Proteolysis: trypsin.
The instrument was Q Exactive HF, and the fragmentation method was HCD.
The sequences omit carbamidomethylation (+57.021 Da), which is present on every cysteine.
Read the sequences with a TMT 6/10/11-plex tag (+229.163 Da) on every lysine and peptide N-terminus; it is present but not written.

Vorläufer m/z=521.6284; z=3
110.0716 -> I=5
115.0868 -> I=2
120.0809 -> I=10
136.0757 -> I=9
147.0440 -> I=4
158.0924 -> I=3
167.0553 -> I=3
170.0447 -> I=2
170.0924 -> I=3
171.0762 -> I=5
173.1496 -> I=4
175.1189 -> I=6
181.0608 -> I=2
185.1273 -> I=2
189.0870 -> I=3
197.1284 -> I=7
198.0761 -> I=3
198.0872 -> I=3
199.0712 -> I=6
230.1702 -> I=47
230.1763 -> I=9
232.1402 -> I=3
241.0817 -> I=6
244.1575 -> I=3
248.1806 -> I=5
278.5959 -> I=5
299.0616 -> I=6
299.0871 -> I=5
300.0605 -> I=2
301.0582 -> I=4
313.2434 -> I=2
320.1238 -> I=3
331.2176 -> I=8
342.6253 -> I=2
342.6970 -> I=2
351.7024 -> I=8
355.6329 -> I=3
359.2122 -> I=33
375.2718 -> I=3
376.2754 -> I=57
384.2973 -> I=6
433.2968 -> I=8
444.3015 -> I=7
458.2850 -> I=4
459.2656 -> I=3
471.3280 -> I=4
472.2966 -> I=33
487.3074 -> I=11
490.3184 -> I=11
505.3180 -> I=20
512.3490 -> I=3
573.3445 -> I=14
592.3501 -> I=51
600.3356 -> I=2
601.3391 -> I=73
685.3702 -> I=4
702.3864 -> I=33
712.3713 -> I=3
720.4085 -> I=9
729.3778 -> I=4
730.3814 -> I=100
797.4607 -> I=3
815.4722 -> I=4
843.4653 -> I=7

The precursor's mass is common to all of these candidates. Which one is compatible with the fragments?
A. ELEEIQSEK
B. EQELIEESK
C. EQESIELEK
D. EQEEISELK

Option A: ELEEIQSEK.

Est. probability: 99%
Annotated peaks:
* 730.3814 = b4
* 601.3391 = b3
* 376.2754 = y1
* 592.3501 = y3
* 230.1702 = tag ion
* 359.2122 = b1
* 702.3864 = a4
* 472.2966 = b2
* 505.3180 = y2
* 573.3445 = a3
* 487.3074 = y2-18
* 720.4085 = y4
* 331.2176 = a1
* 351.7024 = y4-18^2
* 843.4653 = b5
* 444.3015 = a2
* 815.4722 = a5
* 712.3713 = b4-18
* 244.1575 = y2-18^2